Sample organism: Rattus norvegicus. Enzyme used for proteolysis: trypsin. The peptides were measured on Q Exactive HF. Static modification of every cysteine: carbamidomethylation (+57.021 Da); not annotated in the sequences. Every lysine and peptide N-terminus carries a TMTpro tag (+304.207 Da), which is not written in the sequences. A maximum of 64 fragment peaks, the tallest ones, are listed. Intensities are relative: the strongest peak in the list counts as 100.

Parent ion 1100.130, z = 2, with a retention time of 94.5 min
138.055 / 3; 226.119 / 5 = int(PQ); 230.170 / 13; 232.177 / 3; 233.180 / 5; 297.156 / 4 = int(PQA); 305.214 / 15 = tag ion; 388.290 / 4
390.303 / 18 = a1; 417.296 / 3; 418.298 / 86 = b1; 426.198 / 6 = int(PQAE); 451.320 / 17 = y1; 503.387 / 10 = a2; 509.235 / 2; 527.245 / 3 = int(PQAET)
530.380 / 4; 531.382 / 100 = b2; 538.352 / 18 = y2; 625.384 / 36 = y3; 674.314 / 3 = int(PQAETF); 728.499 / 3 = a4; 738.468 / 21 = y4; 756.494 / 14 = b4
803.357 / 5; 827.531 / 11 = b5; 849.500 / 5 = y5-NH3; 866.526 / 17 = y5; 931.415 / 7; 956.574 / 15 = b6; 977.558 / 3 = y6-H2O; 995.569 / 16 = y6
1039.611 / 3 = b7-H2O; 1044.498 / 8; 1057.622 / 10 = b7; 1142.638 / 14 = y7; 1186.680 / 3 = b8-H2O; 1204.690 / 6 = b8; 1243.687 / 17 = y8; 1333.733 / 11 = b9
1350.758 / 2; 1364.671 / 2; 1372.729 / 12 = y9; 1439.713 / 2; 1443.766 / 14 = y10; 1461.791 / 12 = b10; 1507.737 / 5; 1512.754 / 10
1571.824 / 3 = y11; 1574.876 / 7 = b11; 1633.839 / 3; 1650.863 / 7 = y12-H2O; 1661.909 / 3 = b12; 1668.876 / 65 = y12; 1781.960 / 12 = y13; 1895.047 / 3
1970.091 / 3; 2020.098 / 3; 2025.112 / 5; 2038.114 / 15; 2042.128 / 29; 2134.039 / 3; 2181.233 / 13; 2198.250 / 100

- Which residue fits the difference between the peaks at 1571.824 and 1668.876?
  The separation is 97.052, consistent with proline (P) at residue mass 97.053.

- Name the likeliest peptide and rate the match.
  LLPQAETFEQLSSK
How sure: 99%
Could also be: -

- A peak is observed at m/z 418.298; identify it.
  The identity of the m/z 418.298 peak is b1: the first residue (L), charge 1+.